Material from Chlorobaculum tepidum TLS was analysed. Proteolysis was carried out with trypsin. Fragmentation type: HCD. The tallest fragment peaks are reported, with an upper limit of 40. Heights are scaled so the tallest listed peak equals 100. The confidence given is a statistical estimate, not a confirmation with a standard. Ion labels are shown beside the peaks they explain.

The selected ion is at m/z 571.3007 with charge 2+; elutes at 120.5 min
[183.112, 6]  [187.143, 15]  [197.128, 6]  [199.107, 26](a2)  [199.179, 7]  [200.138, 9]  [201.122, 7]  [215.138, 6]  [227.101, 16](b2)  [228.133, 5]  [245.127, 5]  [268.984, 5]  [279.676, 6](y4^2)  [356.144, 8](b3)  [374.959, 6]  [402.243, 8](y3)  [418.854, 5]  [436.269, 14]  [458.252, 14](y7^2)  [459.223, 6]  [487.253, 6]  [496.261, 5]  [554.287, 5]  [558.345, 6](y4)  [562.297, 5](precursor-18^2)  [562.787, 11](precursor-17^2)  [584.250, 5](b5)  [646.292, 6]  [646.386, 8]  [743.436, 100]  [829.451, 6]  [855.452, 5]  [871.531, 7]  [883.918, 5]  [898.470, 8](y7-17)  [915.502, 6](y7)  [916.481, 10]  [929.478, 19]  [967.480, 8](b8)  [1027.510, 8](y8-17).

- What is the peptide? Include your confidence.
  PEELDRINR [high]